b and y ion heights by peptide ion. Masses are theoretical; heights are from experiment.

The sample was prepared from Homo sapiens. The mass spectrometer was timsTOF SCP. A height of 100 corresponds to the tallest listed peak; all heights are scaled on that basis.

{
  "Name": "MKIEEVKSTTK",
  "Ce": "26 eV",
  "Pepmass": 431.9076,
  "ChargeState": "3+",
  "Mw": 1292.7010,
  "peaks": [[248.1605,98,"y2"],[260.1427,55,"b2"],[282.6712,78,"y5++"],[332.2054,89,"y6++"],[349.2082,57,"y3"],[373.2268,67,"b3"],[436.2402,67,"y4"],[502.2694,51,"b4"],[517.7900,66,"y9++"],[564.3351,83,"y5"],[574.3050,93,"b10++"],[581.8375,43,"y10++"],[631.3120,58,"b5"],[663.4036,46,"y6"],[792.4462,100,"y7"],[921.4888,33,"y8"]]
}

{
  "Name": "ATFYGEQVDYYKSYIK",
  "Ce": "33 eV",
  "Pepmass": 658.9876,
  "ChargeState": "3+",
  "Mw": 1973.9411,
  "peaks": [[260.1969,42,"y2"],[320.1605,50,"b3"],[423.2602,100,"y3"],[482.7606,62,"y7++"],[483.2238,90,"b4"],[510.2922,76,"y4"],[540.2453,62,"b5"],[540.2740,100,"y8++"],[638.3872,74,"y5"],[653.8375,51,"y10++"],[669.2878,30,"b6"],[718.3588,43,"y11++"],[746.8696,91,"y12++"],[801.4505,43,"y6"],[828.4012,87,"y13++"],[901.9354,48,"y14++"],[964.5139,80,"y7"],[1079.5408,43,"y8"],[1178.6093,47,"y9"],[1306.6677,10,"y10"]]
}

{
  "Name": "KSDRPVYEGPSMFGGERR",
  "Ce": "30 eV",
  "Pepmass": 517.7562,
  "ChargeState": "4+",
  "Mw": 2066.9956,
  "peaks": [[287.6564,23,"y5++"],[331.2201,27,"y2"],[342.1954,25,"b6++"],[361.1906,27,"y6++"],[423.7271,39,"b7++"],[426.7109,45,"y7++"],[470.2269,83,"y8++"],[487.2623,17,"b4"],[488.2484,17,"b8++"],[516.7591,29,"b9++"],[517.2841,36,"y4"],[518.7533,33,"y9++"],[547.2640,100,"y10++"],[565.2855,49,"b10++"],[574.3056,23,"y5"],[584.3151,32,"b5"],[611.7853,28,"y11++"],[683.3835,28,"b6"],[693.3170,37,"y12++"],[721.3740,22,"y6"],[791.3776,12,"y14++"],[846.4468,22,"b7"],[939.4465,14,"y8"],[1032.5109,19,"b9"],[1093.5208,20,"y10"]]
}